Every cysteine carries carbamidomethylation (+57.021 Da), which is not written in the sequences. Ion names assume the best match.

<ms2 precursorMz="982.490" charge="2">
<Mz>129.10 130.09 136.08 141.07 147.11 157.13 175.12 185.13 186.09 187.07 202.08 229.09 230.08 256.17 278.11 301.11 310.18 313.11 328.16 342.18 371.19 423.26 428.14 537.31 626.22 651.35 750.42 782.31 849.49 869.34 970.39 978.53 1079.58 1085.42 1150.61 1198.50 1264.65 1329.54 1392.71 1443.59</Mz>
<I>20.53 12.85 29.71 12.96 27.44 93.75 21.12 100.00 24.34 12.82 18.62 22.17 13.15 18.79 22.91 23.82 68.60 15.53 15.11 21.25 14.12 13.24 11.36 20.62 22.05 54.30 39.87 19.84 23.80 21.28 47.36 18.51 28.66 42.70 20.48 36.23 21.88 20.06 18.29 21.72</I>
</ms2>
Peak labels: [(147.11, "y1"), (310.18, "y2"), (423.26, "y3"), (537.31, "y4"), (651.35, "y5"), (750.42, "y6"), (849.49, "y7"), (978.53, "y8"), (1079.58, "y9"), (1150.61, "y10"), (1264.65, "y11"), (1392.71, "y13"), (185.13, "b2"), (256.17, "b3"), (371.19, "b4"), (129.10, "y1-H2O"), (130.09, "y1-NH3"), (157.13, "a2"), (186.09, "internal AN"), (187.07, "internal AD"), (202.08, "internal NS"), (229.09, "internal NN"), (230.08, "internal DN"), (301.11, "internal ADN"), (328.16, "internal VNN"), (342.18, "internal NNI"), (136.08, "immonium Y")]
Best candidate: ALADNSGANATEVVNNIYK (0.99)
Chemical formula: C83H134N24O31
Explained intensity: 72%
Bond coverage: 15 of 18
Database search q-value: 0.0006
Precursor neutral mass: 1962.965 Da

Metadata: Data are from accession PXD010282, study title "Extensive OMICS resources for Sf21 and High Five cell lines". Species in the dataset: Spodoptera frugiperda and Trichoplusia ni. The sample: strain: Sf21; material: cells; extract: tryptic peptides, high pH reversed-phase prefractionated; method: MaxQuant Andromeda peak list, HCD FTMS. The proteins had been digested by trypsin. The peak lists were processed by MaxQuant, which moves fragments of known charge to their 1+ m/z.